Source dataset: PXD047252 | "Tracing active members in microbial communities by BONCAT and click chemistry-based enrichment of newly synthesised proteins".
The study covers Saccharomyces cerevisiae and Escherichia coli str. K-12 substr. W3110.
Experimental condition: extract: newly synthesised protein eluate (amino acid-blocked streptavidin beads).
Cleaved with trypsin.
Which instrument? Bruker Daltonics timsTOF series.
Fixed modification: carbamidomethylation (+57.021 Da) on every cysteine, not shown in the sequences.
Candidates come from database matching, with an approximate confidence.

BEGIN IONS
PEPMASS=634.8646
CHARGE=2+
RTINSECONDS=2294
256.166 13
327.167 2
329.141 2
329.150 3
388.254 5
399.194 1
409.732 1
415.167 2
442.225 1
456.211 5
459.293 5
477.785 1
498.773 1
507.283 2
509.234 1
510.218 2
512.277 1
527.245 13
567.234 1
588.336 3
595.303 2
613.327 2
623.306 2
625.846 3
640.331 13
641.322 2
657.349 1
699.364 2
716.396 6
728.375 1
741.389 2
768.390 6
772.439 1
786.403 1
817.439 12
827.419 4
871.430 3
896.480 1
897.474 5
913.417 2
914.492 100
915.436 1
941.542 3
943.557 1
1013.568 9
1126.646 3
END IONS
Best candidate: (+43.01)-VLVPTQEAIQK, 85%
Modifications: carbamylation on the N-terminus
Theoretical neutral mass: 1267.7136 Da
Intensity explained: 79%
Backbone bonds with an ion: 8 of 10
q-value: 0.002
Source protein: Isocitrate lyase (aceA, P0A9G6)
Order taken from the database: I9-K11
Annotation: y8 914.492, int PTQEA 527.245, int PTQEAI 640.331, b2 256.166, y7 817.439, y9 1013.568, y6 716.396, y4 459.293, y8-NH3 897.474, y3 388.254, int PTQE 456.211, y10 1126.646, y5 588.336, int PTQ 327.167, y6-NH3 699.364, y9++ 507.283, y9-NH3++ 498.773, y8-H2O 896.480